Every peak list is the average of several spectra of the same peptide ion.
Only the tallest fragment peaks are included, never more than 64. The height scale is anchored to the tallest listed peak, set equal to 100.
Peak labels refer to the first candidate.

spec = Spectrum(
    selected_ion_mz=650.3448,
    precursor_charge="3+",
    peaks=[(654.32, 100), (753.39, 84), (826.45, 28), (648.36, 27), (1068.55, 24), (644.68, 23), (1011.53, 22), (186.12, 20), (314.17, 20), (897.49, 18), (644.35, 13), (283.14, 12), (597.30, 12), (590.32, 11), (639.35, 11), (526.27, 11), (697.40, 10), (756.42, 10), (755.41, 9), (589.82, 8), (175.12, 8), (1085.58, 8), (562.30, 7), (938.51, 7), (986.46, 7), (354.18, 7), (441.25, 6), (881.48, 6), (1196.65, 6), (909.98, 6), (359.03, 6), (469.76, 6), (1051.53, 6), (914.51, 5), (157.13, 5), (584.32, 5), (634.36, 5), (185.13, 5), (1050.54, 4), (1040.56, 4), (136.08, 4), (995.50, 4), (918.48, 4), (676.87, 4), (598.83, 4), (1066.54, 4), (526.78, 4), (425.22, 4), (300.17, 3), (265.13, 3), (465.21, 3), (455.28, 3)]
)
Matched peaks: 175.12 -> y1, 425.22 -> y3, 526.27 -> y4, 597.30 -> y5, 654.32 -> y6, 753.39 -> y7, 881.48 -> y8, 441.25 -> y8++, 938.51 -> y9, 469.76 -> y9++, 526.78 -> y10++, 562.30 -> y11++, 918.48 -> y17++, 185.13 -> b2, 455.28 -> b4, 584.32 -> b5, 697.40 -> b6, 826.45 -> b7, 897.49 -> b8, 1011.53 -> b9, 1068.55 -> b10, 1196.65 -> b11, 598.83 -> b11++, 648.36 -> b12++, 676.87 -> b13++, 1050.54 -> b10-H2O, 1051.53 -> b10-NH3, 589.82 -> b11-H2O++, 590.32 -> b11-NH3++, 639.35 -> b12-H2O++, 157.13 -> a2, 1040.56 -> a10, 644.35 -> parent-H2O+++, 644.68 -> parent-NH3+++, 186.12 -> int(GK), 300.17 -> int(NGK), 314.17 -> int(LEA), 136.08 -> imm. Y
Peptide: IANRELEANGKVGATYSR
Chance of being right: 0.99
PTMs: none; Intensity explained: 86%; Bonds covered: 15 of 17; Protein: DNA-directed RNA polymerase subunit beta' (rpoC, P0A8T7); Residues: 1287-1304

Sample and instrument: The sample was sourced from Escherichia coli. How were the ions fragmented? By HCD.